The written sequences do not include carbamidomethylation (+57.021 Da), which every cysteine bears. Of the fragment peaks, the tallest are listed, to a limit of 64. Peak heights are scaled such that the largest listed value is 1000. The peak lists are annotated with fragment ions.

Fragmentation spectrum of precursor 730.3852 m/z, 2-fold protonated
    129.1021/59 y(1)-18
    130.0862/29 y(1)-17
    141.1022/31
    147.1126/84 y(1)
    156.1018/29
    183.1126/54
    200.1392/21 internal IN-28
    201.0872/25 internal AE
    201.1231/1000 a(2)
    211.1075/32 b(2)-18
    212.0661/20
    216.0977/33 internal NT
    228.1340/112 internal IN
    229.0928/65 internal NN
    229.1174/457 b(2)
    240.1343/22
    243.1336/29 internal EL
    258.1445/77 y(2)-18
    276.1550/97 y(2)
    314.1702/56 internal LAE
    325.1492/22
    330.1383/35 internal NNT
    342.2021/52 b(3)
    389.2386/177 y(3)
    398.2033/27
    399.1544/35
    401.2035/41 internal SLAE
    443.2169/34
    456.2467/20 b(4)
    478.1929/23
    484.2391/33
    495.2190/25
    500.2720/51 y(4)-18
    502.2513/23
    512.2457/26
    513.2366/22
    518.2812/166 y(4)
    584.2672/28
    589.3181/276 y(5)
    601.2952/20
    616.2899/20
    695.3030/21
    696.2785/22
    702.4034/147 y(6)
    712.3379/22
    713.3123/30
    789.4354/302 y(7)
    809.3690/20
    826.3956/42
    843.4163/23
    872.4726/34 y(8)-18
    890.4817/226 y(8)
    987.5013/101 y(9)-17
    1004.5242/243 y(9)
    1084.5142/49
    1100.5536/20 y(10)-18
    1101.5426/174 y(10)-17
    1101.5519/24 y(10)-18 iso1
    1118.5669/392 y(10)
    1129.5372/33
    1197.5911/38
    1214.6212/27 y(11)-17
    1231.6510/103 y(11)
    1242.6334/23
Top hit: DIINNTSLAELEK [confident, 99%]
Calculated mass: 1458.7566 Da
Precursor error: -0.5 ppm
Matched intensity: 85%
Backbone bonds with an ion: 11 of 12
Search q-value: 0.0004
Order not fixed by the main ion series: D1-I2

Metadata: Proteolytic enzyme: trypsin. What were the spectra measured on? Orbitrap Fusion Lumos.